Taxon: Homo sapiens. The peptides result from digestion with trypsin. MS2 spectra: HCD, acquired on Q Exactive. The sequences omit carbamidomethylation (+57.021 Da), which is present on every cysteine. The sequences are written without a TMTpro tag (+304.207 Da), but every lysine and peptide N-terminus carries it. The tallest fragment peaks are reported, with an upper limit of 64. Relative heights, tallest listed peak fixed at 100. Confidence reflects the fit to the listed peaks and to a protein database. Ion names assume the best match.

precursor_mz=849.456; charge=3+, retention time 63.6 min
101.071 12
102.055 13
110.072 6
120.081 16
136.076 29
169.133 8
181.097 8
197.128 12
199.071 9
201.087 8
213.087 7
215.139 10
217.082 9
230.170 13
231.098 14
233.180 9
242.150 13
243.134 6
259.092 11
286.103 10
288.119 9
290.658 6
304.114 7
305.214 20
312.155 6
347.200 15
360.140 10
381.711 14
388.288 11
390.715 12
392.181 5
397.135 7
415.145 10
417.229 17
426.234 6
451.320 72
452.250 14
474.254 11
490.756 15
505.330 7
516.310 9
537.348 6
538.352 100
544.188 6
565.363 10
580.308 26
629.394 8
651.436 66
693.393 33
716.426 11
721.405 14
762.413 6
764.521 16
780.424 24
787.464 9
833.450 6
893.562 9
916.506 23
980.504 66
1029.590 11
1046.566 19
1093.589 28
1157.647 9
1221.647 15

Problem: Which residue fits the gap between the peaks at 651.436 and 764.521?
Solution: The residue matching the gap of 113.085 is leucine or isoleucine (L/I), residue mass 113.084.

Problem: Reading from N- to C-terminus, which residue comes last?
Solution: K (lysine).

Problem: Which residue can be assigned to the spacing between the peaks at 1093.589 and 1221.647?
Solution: That is a gap of 128.058, so it matches glutamine (Q) (residue mass 128.059).

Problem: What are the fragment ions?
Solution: y1 451.320; y2 538.352; y3 651.436; y4 764.521; y5 893.562; b1 452.250; b2 580.308; b3 693.393; b4 780.424; b6 980.504; b7 1093.589; b8 1221.647; b2-CH4SO 516.310; b3-CH4SO 629.394; b4-CH4SO 716.426; b4-H2O 762.413; b5-CH4SO 787.464; b5-H2O 833.450; b6-CH4SO 916.506; b7-CH4SO 1029.590; b8-CH4SO 1157.647; internal DT-H2O 199.071; internal AE 201.087; internal TE-H2O 213.087; internal EL-CO 215.139; internal DT 217.082; internal TE 231.098; internal QL 242.150; internal EL 243.134; internal EE 259.092; internal SDT-H2O 286.103; internal SAE 288.119; internal SDT 304.114; internal TEE 360.140; immonium Q 101.071; immonium E 102.055; whole tag 305.214

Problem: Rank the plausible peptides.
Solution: M[Oxidation]QLSAELQSDTEEILSK (prob. 0.99)

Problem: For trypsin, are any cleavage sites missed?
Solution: Zero missed sites.

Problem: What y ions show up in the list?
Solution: y1, y2, y3, y4 and y5.